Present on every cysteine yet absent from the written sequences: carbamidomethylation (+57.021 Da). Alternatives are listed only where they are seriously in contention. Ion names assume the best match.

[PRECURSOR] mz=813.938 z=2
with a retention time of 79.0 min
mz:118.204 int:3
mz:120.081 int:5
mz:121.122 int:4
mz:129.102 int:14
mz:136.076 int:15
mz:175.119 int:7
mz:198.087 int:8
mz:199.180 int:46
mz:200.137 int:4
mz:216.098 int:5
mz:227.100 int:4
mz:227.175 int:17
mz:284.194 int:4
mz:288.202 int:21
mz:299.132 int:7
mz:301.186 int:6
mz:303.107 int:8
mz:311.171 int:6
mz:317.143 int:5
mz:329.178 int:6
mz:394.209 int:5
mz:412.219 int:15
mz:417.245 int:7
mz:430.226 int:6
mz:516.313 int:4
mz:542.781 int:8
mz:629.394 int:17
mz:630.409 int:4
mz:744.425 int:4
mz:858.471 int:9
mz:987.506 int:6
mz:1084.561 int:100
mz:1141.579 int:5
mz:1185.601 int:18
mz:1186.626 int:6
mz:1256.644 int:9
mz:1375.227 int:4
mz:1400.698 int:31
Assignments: 1084.56 y9, 199.18 a2, 1400.70 y13, 288.20 y2, 1185.60 y10, 227.18 b2, 629.39 y5, 858.47 y7, 1256.64 y11, 542.78 y9++, 198.09 GSA-H2O internal, 175.12 y1, 417.25 y3, 987.51 y8, 329.18 IGSA internal, 216.10 GSA internal, 317.14 GSAT internal, 284.19 b3, 516.31 y4, 744.43 y6, 227.10 PE internal
Candidate peptides: {"LIGSATPENDIVEIR": 0.99}
Molecular formula: C70H119N19O25; Calculated monoisotopic mass: 1625.8625 Da; Backbone bonds with an ion: 13 of 14

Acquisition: Fecal proteins reduced (DTT), alkylated (iodoacetamide), SP3 bead clean-up, trypsin digestion, two peptide elution fractions; nanoLC on Acclaim PepMap C18 coupled via TriVersa NanoMate to Q Exactive HF, full MS 350-1550 m/z at 120,000 resolution, label-free. Conditions of this sample: organism: human gut metagenome; material: feces. The enzyme used for digestion was trypsin. Instrument used: Q Exactive HF.